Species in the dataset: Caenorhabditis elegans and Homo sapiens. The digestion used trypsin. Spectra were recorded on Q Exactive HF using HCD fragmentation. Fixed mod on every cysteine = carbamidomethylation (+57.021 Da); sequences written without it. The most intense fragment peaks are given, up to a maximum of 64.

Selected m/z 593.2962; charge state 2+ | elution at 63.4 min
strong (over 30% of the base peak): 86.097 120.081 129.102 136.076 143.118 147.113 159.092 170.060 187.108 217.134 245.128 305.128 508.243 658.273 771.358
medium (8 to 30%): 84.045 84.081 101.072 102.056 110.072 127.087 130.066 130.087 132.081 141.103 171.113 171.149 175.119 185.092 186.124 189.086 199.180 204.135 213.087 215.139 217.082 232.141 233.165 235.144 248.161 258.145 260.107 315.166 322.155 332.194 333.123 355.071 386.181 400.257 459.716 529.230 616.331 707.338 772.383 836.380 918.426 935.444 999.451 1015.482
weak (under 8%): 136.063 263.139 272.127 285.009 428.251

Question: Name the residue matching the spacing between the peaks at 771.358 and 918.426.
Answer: The step is 147.068; phenylalanine (F) has residue mass 147.068 and matches it.

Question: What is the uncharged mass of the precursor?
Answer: Computed: 1184.578 Da. Method: (m/z − 1.00728) × 2.

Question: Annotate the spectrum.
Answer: 175.119: y1 | 232.141: y2 | 529.230: y4 | 658.273: y5 | 771.358: y6 | 386.181: y6++ | 918.426: y7 | 459.716: y7++ | 1015.482: y8 | 508.243: y8++ | 171.113: b2 | 143.118: a2 | 84.045: immonium E-H2O | 86.097: immonium L/I | 102.056: immonium E | 110.072: immonium H | 120.081: immonium F

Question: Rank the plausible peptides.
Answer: AVPFIECHGR
Certainty: very high, 99%

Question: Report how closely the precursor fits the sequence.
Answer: Error +1.5 ppm vs. calculated m/z 593.2953.

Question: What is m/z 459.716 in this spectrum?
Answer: That peak, m/z 459.716, is y7++: the last 7 residues (FIECHGR), charge 2+.